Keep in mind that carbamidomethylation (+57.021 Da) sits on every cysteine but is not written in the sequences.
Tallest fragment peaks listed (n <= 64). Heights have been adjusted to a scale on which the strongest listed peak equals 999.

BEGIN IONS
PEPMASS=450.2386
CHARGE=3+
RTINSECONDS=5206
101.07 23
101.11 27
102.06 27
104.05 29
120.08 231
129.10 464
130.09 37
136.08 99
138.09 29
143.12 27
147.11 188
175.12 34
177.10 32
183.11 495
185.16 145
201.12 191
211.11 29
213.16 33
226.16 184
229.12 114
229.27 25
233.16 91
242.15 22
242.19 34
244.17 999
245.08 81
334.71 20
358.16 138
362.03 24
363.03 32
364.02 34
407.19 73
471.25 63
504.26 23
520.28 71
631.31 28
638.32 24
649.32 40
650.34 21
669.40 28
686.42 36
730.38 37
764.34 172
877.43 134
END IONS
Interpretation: EVLDELKYDPK (fairly confident, 90%)
Mass error: +1.3 ppm
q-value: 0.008
Residues the ladder does not order: E1-V2, D4-D9
Annotation:
- imm(K), 101.11
- a1, 102.06
- y1-H2O, 129.10
- y1-NH3, 130.09
- imm(Y), 136.08
- y1, 147.11
- a2, 201.12
- b2-H2O, 211.11
- y2-H2O, 226.16
- b2, 229.12
- y2, 244.17
- int LDE, 358.16
- int KYD, 407.19
- int LDEL, 471.25
- y8++, 504.26
- int LKYD, 520.28

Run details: Sample: Caenorhabditis elegans. Protease for the digest: trypsin. For these measurements the instrument was Q Exactive HF and fragmentation was done by HCD.